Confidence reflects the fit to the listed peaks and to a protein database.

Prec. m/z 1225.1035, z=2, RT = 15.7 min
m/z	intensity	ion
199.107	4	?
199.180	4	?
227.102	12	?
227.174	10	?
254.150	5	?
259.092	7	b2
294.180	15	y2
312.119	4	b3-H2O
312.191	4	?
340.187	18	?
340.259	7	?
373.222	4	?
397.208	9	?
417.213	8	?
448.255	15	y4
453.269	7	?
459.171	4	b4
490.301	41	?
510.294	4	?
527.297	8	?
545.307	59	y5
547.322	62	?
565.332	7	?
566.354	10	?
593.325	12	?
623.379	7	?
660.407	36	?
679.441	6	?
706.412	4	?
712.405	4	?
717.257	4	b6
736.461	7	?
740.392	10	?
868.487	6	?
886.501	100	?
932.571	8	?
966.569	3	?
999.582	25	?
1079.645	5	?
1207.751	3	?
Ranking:
1. EEAEEEIDFEKDLLTIPPGFK (0.50)
2. EEAEEEIDFEKDLLTLPPGFK (0.40)
Leucine and isoleucine cannot be told apart here.
Observed mass: 2448.192 Da

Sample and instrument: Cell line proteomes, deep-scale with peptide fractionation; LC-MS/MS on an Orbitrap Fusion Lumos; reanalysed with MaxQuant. The proteins had been digested by trypsin. Instrument = Orbitrap Fusion Lumos.